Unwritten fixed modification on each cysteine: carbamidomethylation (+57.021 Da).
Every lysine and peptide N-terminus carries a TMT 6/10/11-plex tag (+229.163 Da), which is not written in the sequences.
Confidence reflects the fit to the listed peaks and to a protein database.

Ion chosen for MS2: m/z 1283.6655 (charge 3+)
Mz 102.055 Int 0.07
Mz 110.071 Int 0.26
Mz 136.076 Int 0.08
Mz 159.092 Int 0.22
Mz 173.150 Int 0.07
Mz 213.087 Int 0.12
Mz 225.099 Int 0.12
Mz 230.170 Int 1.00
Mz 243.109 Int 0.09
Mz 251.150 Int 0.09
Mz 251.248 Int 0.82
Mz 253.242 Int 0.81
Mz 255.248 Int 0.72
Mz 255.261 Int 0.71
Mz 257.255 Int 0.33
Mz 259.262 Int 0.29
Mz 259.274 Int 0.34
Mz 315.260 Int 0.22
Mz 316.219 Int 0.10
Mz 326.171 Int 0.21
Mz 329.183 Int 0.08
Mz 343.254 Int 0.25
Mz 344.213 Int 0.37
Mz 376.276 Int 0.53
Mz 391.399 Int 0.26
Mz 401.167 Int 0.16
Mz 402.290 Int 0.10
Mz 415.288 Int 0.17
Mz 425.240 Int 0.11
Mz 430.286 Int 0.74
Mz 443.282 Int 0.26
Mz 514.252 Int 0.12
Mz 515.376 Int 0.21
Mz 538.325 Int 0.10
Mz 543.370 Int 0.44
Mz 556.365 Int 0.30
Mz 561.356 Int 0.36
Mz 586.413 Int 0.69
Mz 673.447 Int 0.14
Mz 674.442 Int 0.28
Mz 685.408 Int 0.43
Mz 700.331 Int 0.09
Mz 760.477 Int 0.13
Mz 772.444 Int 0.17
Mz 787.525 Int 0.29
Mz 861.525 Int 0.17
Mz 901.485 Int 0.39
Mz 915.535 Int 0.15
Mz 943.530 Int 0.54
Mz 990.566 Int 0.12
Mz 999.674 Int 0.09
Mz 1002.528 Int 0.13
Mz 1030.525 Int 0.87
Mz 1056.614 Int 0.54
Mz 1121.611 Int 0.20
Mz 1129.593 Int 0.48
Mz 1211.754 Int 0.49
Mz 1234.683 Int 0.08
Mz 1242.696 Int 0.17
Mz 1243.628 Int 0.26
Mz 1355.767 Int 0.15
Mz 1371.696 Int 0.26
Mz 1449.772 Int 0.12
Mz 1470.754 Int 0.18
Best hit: NVLESEEVNQVGSYVWSHLTNLMETSSPLK (secure)
Modifications: only the fixed ones; Molecular formula: C164[13C]8H272N40[15N]2O55S; Monoisotopic mass: 3847.9708 Da; Precursor mass error: +1.0 ppm; Explained intensity: 44%; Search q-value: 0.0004; Measured neutral mass: 3847.975 Da; Order not shown by the fragments: G12-L19, T20-N21, P28-L29
Labelled peaks: [(376.276, "y1"), (586.413, "y3"), (673.447, "y4"), (760.477, "y5"), (861.525, "y6"), (990.566, "y7"), (1121.611, "y8"), (1234.683, "y9"), (1449.772, "y11"), (344.213, "b1"), (443.282, "b2"), (556.365, "b3"), (685.408, "b4"), (772.444, "b5"), (901.485, "b6"), (1030.525, "b7"), (1129.593, "b8"), (1243.628, "b9"), (1371.696, "b10"), (1470.754, "b11"), (316.219, "a1"), (415.288, "a2"), (1002.528, "a7"), (329.183, "int(LTN)"), (102.055, "immonium E"), (110.071, "immonium H"), (136.076, "immonium Y"), (159.092, "immonium W"), (230.170, "cleaved tag")]

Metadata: Derived from Mytilus galloprovincialis. Sample details: material: oocytes; multiplexed conditions: seawater control, DMSO 1.5 M, ethylene glycol 1.5 M, each cryoprotectant with flash freezing or monitored slow freezing; fraction: 8. The protease used was trypsin. Spectra from LTQ Orbitrap Elite.